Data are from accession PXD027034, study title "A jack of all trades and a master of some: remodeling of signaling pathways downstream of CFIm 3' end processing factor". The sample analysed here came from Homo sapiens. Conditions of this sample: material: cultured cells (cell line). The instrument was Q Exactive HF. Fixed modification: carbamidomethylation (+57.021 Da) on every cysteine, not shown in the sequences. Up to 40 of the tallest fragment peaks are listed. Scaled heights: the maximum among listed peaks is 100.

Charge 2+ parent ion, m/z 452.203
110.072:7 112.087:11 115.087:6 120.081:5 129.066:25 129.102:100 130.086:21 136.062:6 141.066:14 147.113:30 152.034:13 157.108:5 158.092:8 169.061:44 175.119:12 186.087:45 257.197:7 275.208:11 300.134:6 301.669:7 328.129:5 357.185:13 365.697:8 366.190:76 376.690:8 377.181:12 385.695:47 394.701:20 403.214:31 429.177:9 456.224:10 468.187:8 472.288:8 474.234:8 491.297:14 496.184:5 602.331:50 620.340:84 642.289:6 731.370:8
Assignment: GQES[+79.9663]FKK, confident, 99%
Elemental formula: C36H59N10O15P
Calculated monoisotopic mass: 902.3899 Da
Protein: Nucleophosmin (NPM1, P06748)
Species: Homo sapiens
Observed mass: 902.391 Da
Peak annotations: imm(F) at 120.081 | y1-H2O at 129.102 | y1-NH3 at 130.086 | y1 at 147.113 | a2 at 158.092 | b2-NH3 at 169.061 | b2 at 186.087 | y2-H2O at 257.197 | y2 at 275.208 | prec-H3PO4^2 at 403.214 | y4-H3PO4 at 491.297 | y5-H3PO4 at 620.340